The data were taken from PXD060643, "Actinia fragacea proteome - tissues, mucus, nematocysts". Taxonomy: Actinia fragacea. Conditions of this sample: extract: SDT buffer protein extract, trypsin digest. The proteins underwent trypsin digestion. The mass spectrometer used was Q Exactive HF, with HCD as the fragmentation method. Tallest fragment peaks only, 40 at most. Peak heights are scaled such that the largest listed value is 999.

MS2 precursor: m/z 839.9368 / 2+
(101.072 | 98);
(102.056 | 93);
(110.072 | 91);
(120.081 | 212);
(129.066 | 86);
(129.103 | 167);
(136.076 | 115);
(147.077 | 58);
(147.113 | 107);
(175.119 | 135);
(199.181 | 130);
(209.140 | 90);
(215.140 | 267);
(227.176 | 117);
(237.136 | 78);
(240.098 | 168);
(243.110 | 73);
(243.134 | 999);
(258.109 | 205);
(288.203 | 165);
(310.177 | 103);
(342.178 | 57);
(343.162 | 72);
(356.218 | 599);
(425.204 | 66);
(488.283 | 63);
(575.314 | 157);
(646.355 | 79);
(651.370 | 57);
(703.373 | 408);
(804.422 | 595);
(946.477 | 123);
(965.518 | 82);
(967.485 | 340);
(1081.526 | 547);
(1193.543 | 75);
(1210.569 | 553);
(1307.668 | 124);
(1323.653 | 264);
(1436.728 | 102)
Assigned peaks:
- 101.072: int GA-CO
- 102.056: E immonium
- 129.066: int GA
- 136.076: Y immonium
- 175.119: y1+
- 199.181: int LL-CO
- 215.140: a2+
- 227.176: int LL
- 243.134: b2+
- 288.203: y2+
- 356.218: b3+
- 488.283: y4+
- 575.314: y5+
- 646.355: y6+
- 703.373: y7+
- 804.422: y8+
- 967.485: y9+
- 1081.526: y10+
- 1193.543: y11-NH3+
- 1210.569: y11+
- 1323.653: y12+
- 1436.728: y13+
Top candidate: LELLENYTGASAEIR
Reliability: confident, 99%
Competing matches: nothing close
Precursor error: +1.0 ppm | Backbone bonds with an ion: 12 of 14 | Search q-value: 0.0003 | Source protein: Protein FAM49B-like (LOC116296881, A0A6P8I001) | Protein positions: 51-65 | Neutral mass: 1677.859 Da | Residues whose order the peaks leave open: L1-E2, A12-E13